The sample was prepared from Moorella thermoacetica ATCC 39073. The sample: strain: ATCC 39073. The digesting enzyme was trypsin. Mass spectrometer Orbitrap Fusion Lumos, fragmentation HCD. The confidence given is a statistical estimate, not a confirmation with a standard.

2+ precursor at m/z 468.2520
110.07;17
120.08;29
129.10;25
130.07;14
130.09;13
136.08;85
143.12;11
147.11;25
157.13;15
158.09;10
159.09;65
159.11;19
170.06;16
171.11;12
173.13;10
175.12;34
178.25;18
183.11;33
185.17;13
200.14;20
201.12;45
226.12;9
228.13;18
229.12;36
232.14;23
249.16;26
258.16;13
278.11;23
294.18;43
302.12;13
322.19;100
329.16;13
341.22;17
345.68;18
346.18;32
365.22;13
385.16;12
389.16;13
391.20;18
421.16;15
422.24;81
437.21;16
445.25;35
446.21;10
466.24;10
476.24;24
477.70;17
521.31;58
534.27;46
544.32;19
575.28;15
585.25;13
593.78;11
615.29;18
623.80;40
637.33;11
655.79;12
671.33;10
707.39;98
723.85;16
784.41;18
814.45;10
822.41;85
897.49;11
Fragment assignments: imm(F) (120.08) | y1-H2O (129.10) | y1-NH3 (130.09) | y1 (147.11) | imm(W) (159.09) | a2 (201.12) | int(VGA) (228.13) | b2 (229.12) | y2 (294.18) | y6-NH3++ (345.68) | y3 (365.22) | y4 (422.24) | y5 (521.31) | y6 (707.39) | y7 (822.41)
Suggested sequence: LDWVGAFK (very high)
Elemental formula: C46H66N10O11 | Precursor mass error: -1.9 ppm | Intensity explained: 39% | Bonds covered: 7 of 7 | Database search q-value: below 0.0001 | Neutral mass: 934.489 Da